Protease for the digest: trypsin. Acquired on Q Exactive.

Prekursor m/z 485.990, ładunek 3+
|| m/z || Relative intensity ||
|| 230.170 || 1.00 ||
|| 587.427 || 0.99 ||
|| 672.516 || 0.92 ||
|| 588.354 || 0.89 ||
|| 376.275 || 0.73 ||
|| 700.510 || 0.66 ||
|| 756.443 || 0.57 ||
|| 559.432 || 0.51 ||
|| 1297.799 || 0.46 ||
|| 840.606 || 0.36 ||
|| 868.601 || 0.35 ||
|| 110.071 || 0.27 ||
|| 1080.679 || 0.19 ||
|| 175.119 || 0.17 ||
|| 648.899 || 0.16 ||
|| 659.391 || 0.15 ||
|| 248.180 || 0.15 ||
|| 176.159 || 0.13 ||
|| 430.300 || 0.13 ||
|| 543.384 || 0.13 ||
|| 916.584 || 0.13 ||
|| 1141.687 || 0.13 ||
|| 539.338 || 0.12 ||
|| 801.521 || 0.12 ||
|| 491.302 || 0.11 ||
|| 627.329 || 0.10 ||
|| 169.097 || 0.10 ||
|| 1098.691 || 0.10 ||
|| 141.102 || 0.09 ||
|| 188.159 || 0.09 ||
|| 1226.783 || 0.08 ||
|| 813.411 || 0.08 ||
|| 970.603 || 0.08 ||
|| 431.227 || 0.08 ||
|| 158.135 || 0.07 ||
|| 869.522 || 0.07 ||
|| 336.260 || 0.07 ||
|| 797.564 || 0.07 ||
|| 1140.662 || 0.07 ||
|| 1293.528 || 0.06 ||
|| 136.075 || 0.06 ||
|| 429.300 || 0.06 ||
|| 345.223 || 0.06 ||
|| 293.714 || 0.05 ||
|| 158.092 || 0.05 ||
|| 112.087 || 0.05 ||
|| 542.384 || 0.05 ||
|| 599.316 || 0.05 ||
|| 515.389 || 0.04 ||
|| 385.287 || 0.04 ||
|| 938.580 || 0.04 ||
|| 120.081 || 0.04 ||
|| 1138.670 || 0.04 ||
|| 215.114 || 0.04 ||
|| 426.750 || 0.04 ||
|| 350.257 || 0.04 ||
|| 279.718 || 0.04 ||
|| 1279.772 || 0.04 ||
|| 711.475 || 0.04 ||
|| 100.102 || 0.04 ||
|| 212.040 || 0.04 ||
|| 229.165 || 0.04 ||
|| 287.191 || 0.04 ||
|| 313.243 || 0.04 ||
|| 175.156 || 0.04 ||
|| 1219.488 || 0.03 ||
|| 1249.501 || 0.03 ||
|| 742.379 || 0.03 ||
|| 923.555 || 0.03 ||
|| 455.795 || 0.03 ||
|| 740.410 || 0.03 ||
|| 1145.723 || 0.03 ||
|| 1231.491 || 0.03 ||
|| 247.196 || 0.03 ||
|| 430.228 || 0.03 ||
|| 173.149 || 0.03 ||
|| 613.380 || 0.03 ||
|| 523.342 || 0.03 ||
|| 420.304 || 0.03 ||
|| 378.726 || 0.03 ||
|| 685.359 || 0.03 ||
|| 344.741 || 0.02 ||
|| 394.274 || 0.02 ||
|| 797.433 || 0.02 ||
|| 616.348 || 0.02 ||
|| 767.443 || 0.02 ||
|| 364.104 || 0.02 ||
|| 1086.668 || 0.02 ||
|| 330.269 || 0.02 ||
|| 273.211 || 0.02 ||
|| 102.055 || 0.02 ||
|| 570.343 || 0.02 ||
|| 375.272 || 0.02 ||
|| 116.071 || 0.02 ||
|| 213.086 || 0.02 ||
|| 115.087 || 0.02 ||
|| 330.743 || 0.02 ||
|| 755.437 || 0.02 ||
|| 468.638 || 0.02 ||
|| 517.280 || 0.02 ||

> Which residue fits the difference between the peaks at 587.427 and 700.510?
A residue mass of 113.084, that of leucine or isoleucine (L/I), matches the observed gap of 113.083.

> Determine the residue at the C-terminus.
Residue: lysine (K).

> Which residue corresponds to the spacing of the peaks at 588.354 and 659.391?
Between the peaks lies a gap of 71.037, matching alanine (A), for which the residue mass is 71.037.

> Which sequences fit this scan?
(+229.16)-K(+229.16)IPAPDK(+229.16)
P(correct): 99%
Other candidates: none

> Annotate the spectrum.
y1 at 376.28, y2 at 491.30, y3 at 588.35, y4 at 659.39, y5 at 756.44, y5 2+ at 378.73, y6 at 869.52, b1 at 587.43, b2 at 700.51, b3 at 797.56, b4 at 868.60, b6 at 1080.68, y3-H2O at 570.34, y6-NH3 2+ at 426.75, a1 at 559.43, a2 at 672.52, a4 at 840.61, internal-PA-CO at 141.10, internal-PA at 169.10, internal-PD at 213.09, cleaved tag at 230.17

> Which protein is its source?
Ribosomal L1 domain-containing protein 1 (NEMVEDRAFT_v1g83837, A7RJT6), residues 38 to 44.

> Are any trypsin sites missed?
n = 1; after K1.

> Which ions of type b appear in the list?
b1, b2, b3, b4 and b6.

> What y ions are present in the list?
y1, y2, y3, y4, y5 and y6.